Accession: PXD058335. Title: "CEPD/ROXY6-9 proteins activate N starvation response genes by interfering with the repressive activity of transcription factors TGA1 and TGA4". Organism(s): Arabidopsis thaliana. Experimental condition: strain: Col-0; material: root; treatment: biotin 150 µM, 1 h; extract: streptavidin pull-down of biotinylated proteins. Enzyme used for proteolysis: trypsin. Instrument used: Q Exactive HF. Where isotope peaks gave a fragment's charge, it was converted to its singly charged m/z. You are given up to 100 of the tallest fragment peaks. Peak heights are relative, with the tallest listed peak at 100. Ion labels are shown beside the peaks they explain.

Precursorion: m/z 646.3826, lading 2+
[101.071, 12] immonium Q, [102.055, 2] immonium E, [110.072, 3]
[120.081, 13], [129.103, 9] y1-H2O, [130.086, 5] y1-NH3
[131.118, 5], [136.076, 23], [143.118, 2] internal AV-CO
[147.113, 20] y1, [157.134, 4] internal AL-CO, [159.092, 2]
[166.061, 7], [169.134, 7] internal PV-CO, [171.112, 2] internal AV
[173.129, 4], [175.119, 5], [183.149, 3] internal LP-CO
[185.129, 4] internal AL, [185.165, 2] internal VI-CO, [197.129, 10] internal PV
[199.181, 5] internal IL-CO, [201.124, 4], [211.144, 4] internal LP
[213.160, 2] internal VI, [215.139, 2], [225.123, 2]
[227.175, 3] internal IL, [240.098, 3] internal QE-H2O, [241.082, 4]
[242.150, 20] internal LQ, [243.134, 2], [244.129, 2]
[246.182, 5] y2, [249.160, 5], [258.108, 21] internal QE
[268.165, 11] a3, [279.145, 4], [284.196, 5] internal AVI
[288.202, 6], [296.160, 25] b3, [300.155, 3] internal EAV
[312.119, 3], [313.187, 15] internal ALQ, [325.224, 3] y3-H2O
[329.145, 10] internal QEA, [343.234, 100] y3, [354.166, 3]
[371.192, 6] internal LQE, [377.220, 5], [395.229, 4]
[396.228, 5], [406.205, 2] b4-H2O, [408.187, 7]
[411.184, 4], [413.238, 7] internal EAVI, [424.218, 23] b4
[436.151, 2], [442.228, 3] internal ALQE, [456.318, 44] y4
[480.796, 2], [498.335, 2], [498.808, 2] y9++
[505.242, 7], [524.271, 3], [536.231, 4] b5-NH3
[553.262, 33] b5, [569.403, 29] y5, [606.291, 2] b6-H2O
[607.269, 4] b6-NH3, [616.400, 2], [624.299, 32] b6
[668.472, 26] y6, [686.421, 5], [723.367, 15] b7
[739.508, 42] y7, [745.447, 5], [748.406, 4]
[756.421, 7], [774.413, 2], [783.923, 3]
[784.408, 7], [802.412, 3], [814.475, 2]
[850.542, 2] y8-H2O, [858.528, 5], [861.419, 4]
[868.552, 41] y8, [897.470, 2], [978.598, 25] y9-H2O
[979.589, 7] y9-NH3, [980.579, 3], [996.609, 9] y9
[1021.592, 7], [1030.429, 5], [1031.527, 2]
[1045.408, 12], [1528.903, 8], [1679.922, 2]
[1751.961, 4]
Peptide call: (-17.03)-QALQEAVILPVK
Estimated confidence: very strong
Calculated mass: 1290.7547 Da
Precursor mass error: -3.2 ppm
Matched intensity: 74%
Cleavages seen: 9 of 11
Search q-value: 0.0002
From protein: Protein SUPPRESSOR OF K(+) TRANSPORT GROWTH DEFECT 1 (SKD1, Q9ZNT0)
Species: Arabidopsis thaliana